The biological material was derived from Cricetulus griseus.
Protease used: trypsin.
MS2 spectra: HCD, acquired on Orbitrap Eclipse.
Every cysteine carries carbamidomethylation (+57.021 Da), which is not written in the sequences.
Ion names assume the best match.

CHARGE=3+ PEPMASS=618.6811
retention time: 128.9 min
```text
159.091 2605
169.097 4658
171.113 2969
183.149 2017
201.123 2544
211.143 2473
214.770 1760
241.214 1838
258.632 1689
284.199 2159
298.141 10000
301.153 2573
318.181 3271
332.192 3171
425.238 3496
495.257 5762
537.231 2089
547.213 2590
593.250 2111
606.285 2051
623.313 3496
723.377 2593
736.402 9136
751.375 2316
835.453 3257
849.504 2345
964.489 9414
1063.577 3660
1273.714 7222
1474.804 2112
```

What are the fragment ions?
169.097: internal PA, 171.113: b(2), 183.149: internal LP-CO, 211.143: internal LP, 284.199: b(3), 298.141: internal PAE, 332.192: y(3), 425.238: internal PIVD, 495.257: y(4), 606.285: y(5)-NH3, 623.313: y(5), 736.402: y(6), 1063.577: y(9), 1273.714: y(11)

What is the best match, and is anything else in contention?
1) GLLPAEPIVDILQYGQK | 99%

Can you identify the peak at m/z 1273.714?
m/z 1273.714 is labelled y(11), which refers to the last 11 residues (PIVDILQYGQK), charge 1+.